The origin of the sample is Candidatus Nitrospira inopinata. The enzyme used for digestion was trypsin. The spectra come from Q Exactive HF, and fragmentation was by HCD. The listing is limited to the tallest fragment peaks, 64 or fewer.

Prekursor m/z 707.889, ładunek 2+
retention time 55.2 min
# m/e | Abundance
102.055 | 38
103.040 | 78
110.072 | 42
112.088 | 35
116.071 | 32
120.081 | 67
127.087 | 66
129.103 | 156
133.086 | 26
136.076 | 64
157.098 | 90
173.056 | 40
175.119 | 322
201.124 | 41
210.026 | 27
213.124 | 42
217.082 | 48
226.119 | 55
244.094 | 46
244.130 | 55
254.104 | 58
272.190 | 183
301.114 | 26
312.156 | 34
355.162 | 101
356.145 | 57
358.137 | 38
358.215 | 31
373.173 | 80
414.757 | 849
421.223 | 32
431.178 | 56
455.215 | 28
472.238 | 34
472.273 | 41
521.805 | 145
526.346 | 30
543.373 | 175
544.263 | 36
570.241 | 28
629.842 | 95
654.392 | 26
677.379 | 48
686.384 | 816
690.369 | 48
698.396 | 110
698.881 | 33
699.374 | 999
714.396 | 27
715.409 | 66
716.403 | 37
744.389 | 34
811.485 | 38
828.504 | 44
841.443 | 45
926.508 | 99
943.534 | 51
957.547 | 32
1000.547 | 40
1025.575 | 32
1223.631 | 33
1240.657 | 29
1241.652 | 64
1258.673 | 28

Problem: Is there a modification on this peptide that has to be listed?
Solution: Yes (carbamylation on the N-terminus).

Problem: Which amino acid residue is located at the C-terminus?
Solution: Arginine, i.e. R.

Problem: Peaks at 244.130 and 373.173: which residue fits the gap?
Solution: Observed 129.043, residue mass 129.043, matched to glutamate (E).

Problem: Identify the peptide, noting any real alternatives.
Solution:
1. [+43.0058]-LSEVDIGDVLRR: 0.85
2. none of these: 0.15

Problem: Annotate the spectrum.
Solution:
102.055,imm. E
112.088,imm. R-NH3
129.103,a1
157.098,b1
173.056,int. GD
175.119,y1
217.082,int. SE
226.119,b2-H2O
244.130,b2
355.162,b3-H2O
358.215,y6++
373.173,b3
414.757,y7++
431.178,int. SEVD
472.238,b4
472.273,y8++
521.805,y9++
526.346,y4-NH3
543.373,y4
629.842,y11++
698.396,y6-NH3
698.881,precursor-H2O++
699.374,precursor-NH3++
811.485,y7-NH3
828.504,y7
926.508,y8-NH3
943.534,y8
1025.575,y9-NH3
1223.631,b11-NH3
1240.657,b11
1241.652,y11-NH3
1258.673,y11